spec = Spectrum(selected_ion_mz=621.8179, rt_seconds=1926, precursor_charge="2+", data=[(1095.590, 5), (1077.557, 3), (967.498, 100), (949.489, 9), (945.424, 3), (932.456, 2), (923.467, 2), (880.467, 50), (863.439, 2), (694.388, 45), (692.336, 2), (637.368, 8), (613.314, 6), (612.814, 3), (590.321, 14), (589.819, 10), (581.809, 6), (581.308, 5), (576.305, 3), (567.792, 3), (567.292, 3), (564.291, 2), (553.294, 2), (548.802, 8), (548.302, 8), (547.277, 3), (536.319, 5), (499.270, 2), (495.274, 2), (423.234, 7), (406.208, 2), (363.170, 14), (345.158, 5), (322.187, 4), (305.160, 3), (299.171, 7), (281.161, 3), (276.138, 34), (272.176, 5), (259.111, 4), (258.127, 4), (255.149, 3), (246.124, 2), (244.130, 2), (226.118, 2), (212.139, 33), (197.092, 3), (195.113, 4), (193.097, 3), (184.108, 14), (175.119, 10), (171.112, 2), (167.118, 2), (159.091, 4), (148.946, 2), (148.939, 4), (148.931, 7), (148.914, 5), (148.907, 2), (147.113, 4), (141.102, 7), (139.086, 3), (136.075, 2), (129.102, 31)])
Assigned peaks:
159.091 immonium W
175.119 y1
212.139 b2-CH4SO
258.127 b2-H2O
259.111 b2-NH3
276.138 b2
299.171 b3-CH4SO
305.160 y2-NH3
322.187 y2
345.158 b3-H2O
363.170 b3
406.208 y3-NH3
423.234 y3
536.319 y4
548.302 y9^2
548.802 y9^2+i
589.819 p-CH4SO^2
590.321 p-CH4SO^2+i
612.814 p-H2O^2
637.368 y5
694.388 y6
863.439 y7-NH3
880.467 y7
949.489 y8-H2O
967.498 y8
1095.590 y9
Top candidate: M[Oxidation]KSWGTLTFR
P(correct): 99%
PTMs: oxidation on M1
Monoisotopic mass: 1241.6227 Da
Backbone bonds with an ion: 9 of 9
Precursor neutral mass: 1241.621 Da
Stretches of unproven order: none

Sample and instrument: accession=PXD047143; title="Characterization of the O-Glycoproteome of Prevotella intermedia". Material from Prevotella intermedia ATCC 25611 = DSM 20706 was analysed. Experimental condition: strain: ATCC 25611. Enzymatic digestion was performed using trypsin. Spectrometer: Orbitrap Fusion Lumos.